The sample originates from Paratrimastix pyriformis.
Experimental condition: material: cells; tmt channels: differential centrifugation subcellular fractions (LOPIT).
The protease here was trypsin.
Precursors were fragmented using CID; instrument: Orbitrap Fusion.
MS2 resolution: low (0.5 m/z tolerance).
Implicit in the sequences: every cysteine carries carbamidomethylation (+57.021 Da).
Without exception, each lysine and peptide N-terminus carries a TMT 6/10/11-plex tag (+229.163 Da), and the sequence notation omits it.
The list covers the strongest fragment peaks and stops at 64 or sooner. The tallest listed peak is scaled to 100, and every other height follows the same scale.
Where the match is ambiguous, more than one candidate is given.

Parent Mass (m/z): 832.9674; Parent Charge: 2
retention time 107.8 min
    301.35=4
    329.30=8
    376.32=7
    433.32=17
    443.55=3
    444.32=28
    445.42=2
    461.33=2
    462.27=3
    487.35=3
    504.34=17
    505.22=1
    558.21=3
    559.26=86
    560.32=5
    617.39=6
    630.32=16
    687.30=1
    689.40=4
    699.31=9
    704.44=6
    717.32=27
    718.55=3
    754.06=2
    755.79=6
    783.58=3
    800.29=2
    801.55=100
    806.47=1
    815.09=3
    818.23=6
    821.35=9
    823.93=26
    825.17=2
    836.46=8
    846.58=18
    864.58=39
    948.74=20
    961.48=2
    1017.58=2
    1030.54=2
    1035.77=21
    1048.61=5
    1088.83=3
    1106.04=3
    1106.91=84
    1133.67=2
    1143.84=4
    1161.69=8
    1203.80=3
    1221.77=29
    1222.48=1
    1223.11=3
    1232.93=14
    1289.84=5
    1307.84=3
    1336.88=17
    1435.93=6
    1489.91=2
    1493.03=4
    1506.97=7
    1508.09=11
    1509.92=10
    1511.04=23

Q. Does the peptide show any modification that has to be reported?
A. No modifications to list.

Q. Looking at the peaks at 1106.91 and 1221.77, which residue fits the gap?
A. Observed 114.86, residue mass 115.03, matched to aspartate (D).

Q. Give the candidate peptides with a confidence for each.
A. VDDASFPSLAGK (0.99)

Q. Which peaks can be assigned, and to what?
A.
376.32,y1
433.32,y2
504.34,y3
617.39,y4
704.44,y5
801.55,y6
948.74,y7
1035.77,y8
1106.91,y9
1221.77,y10
1336.88,y11
329.30,b1
444.32,b2
559.26,b3
630.32,b4
717.32,b5
864.58,b6
961.48,b7
1048.61,b8
1161.69,b9
1232.93,b10
1289.84,b11
487.35,y3-17
783.58,y6-18
1088.83,y9-18
1203.80,y10-18
699.31,b5-18
846.58,b6-18
1030.54,b8-18
1143.84,b9-18
301.35,a1
689.40,a5
836.46,a6
1133.67,a9
823.93,prec-18^2
445.42,b2 M+1
505.22,y3 M+1
560.32,b3 M+1

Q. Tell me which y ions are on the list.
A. y1, y2, y3, y4, y5, y6, y7, y8, y9, y10 and y11.

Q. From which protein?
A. Hyaluronan/mRNA-binding protein domain-containing protein (PAPYR_10430, A0ABQ8U5Z8), residues 282 to 293.